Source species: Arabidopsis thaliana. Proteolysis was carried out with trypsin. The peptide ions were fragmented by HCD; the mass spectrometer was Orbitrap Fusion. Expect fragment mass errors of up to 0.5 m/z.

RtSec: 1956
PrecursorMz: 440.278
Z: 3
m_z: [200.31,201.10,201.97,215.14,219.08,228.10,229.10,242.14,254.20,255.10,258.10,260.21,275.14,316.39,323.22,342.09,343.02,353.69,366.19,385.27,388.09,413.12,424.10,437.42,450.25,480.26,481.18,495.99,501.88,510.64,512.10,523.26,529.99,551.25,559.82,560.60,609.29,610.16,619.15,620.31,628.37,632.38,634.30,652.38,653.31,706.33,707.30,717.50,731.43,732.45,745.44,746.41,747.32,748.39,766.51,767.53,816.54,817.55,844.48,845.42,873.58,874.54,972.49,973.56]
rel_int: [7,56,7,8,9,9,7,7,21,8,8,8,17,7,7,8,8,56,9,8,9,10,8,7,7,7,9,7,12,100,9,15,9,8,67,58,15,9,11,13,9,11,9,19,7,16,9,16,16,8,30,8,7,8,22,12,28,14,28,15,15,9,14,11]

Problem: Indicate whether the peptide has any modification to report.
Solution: Negative.

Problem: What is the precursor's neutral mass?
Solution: 1317.812 Da [(m/z − 1.00728) × 3].

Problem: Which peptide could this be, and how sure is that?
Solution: VVTHLRLPIAIS (prob. 90%); SIVPRPPPSLKK (prob. 5%)

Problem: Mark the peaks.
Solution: [(201.10, "y2-H2O"), (219.08, "y2"), (353.69, "b6++"), (437.42, "b4"), (510.64, "y9++"), (706.33, "b6"), (707.30, "b6 M+1")]

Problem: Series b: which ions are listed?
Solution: b4 and b6.

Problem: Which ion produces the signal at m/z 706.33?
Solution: The annotation at m/z 706.33 is b6, which stands for the first 6 residues (VVTHLR), charge 1+.